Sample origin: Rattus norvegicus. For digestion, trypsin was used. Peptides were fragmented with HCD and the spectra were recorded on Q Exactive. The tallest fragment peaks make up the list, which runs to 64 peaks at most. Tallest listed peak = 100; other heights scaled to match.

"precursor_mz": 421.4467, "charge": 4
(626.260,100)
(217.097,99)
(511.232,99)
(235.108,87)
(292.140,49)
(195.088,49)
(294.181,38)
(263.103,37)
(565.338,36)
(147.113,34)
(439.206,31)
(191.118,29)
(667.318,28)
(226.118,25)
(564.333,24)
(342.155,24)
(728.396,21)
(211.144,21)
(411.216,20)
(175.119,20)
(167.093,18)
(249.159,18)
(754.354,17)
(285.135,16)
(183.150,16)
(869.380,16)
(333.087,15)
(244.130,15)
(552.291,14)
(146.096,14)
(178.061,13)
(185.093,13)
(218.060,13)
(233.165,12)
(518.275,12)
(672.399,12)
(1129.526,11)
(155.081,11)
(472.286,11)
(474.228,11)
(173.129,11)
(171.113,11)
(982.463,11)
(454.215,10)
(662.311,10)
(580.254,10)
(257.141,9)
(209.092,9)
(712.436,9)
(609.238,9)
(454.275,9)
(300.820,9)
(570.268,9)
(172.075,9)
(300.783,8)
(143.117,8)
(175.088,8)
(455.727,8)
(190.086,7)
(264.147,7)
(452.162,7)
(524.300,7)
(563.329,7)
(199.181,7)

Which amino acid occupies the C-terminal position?
Lysine, symbol K.

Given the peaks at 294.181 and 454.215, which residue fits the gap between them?
The spacing of 160.034 matches cysteine (C) with carbamidomethylation, whose residue mass is 160.031.

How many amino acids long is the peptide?
Residue count: 14.

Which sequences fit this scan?
FDPGHFLDKN[Deamidated]GC[Carbamidomethyl]FK
Certainty: 99%
Runners-up: none close

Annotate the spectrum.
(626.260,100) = y5
(217.097,99) = unassigned
(511.232,99) = y4
(235.108,87) = a2
(292.140,49) = int PGH
(195.088,49) = unassigned
(294.181,38) = y2
(263.103,37) = b2
(565.338,36) = unassigned
(147.113,34) = y1
(439.206,31) = int PGHF
(191.118,29) = unassigned
(667.318,28) = int PGHFLD
(226.118,25) = unassigned
(564.333,24) = unassigned
(342.155,24) = int GHF
(728.396,21) = unassigned
(211.144,21) = unassigned
(411.216,20) = unassigned
(175.119,20) = unassigned
(167.093,18) = unassigned
(249.159,18) = unassigned
(754.354,17) = y6
(285.135,16) = unassigned
(183.150,16) = unassigned
(869.380,16) = y7
(333.087,15) = int N[Deamidated]GC[Carbamidomethyl]
(244.130,15) = unassigned
(552.291,14) = int PGHFL
(146.096,14) = unassigned
(178.061,13) = unassigned
(185.093,13) = unassigned
(218.060,13) = unassigned
(233.165,12) = unassigned
(518.275,12) = unassigned
(672.399,12) = unassigned
(1129.526,11) = y9
(155.081,11) = unassigned
(472.286,11) = unassigned
(474.228,11) = y12+++
(173.129,11) = unassigned
(171.113,11) = unassigned
(982.463,11) = y8
(454.215,10) = y3
(662.311,10) = y11++
(580.254,10) = unassigned
(257.141,9) = unassigned
(209.092,9) = unassigned
(712.436,9) = unassigned
(609.238,9) = y5-NH3
(454.275,9) = unassigned
(300.820,9) = unassigned
(570.268,9) = unassigned
(172.075,9) = unassigned
(300.783,8) = unassigned
(143.117,8) = unassigned
(175.088,8) = unassigned
(455.727,8) = unassigned
(190.086,7) = unassigned
(264.147,7) = unassigned
(452.162,7) = unassigned
(524.300,7) = unassigned
(563.329,7) = unassigned
(199.181,7) = unassigned

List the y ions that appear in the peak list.
y1, y2, y3, y4, y5, y6, y7, y8, y9, y11 and y12.

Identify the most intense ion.
The peak at m/z 626.260 is assigned to y5, which represents the last 5 residues (NGCFK), charge 1+.

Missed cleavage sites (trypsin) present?
1, C-terminal to K9.

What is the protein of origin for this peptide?
Cytochrome P450 2C23 (Cyp2c23, P24470), residues 411 to 424; the same sequence is also encoded elsewhere (other genes: 1).